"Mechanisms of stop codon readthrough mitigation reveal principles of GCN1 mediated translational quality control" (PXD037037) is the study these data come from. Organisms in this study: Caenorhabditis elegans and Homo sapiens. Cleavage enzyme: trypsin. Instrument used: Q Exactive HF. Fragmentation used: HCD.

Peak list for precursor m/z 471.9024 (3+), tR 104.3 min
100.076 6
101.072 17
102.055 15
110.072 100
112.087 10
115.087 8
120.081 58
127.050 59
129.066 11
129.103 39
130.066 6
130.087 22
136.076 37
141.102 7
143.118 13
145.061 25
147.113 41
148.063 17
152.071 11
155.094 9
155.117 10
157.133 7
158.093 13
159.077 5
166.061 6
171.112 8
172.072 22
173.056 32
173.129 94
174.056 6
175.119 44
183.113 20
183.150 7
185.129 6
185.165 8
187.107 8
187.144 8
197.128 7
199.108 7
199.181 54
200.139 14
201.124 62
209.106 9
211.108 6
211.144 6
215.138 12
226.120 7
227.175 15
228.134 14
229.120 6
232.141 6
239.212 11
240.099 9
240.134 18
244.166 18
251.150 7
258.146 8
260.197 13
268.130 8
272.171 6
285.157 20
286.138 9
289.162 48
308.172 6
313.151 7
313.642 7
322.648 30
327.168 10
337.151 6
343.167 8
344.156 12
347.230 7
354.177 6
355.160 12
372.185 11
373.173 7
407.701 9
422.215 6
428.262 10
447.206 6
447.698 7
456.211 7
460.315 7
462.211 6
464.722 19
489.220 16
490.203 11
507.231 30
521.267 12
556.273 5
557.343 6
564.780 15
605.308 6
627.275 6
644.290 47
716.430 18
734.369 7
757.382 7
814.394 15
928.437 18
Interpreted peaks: imm(H) at 110.072 | imm(R-NH3) at 112.087 | a2 at 145.061 | y1-NH3 at 158.093 | b2 at 173.056 | y1 at 175.119 | y2 at 232.141 | a3 at 258.146 | b3-H2O at 268.130 | int. LNG at 285.157 | b3 at 286.138 | y3 at 289.162 | int. GIH at 308.172 | y5(2+) at 322.648 | b4-H2O at 355.160 | int. SLNG at 372.185 | b4 at 373.173 | y7(2+) at 407.701 | int. NGIH at 422.215 | y8-NH3(2+) at 456.211 | y8(2+) at 464.722 | y4-H2O at 489.220 | y4-NH3 at 490.203 | y4 at 507.231 | y9(2+) at 521.267 | y10-NH3(2+) at 556.273 | y10(2+) at 564.780 | y5 at 644.290 | y7 at 814.394 | y8 at 928.437
Leading candidate: GDLSLNGIHW(+31.99)GGR
Posterior probability: 0.90
Modified residues: dioxidation on W10; Calculated monoisotopic mass: 1412.6797 Da; Precursor error: +4.0 ppm; Explained intensity: 36%; Cleavages seen: 10 of 12; Source protein: Galectin (lec-4, Q9GNP5); Residues: 136-148; Protein's organism: Caenorhabditis elegans; Measured neutral mass: 1412.685 Da